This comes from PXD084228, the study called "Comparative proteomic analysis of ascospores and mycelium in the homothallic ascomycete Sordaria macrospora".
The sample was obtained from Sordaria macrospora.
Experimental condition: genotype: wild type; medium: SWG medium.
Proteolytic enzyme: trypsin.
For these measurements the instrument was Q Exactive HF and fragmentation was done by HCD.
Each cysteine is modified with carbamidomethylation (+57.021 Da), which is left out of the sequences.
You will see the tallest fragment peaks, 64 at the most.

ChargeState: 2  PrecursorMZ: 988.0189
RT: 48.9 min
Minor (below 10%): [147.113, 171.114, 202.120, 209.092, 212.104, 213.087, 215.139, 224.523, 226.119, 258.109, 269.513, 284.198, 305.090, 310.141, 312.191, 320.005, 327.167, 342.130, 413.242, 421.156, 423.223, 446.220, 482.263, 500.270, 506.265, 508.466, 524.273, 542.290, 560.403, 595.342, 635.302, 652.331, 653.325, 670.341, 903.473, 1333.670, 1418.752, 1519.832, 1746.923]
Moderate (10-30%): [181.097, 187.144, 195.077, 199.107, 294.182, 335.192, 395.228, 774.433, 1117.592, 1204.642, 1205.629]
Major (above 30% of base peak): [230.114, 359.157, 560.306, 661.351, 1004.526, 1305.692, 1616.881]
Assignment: TQEPTITSITELTPQTSK (prob. 0.99)
Error: +3.8 ppm
Intensity explained: 80%
Bond coverage: 12 of 17
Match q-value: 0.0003
Protein match: Nudix hydrolase domain-containing protein (SMACR_08825, A0A8S8ZEF6)
Measured neutral mass: 1974.023 Da
Order not fixed by the main ion series: T1-Q2, T5-I6, S8-I9, P14-Q15, T16-S17
Annotated peaks:
560.306 → y(5)+
230.114 → b(2)+
1305.692 → y(12)+
1004.526 → y(9)+
661.351 → y(6)+
1616.881 → y(15)+
359.157 → b(3)+
1204.642 → y(11)+
181.097 → internal-PT-H2O
199.107 → internal-PT
774.433 → y(7)+
335.192 → y(3)+
187.144 → internal-TI-CO
294.182 → internal-PTI-H2O
413.242 → internal-PTIT
542.290 → y(5)-H2O+
327.167 → internal-TPQ
903.473 → y(8)+
258.109 → internal-QE
670.341 → b(6)+
312.191 → internal-PTI
171.114 → internal-PT-CO
226.119 → internal-PQ
213.087 → b(2)-NH3+
1519.832 → y(14)+
652.331 → b(6)-H2O+
342.130 → b(3)-NH3+
215.139 → internal-TI
147.113 → y(1)+
500.270 → internal-PTITS
446.220 → y(4)-NH3+
212.104 → b(2)-H2O+
202.120 → a(2)+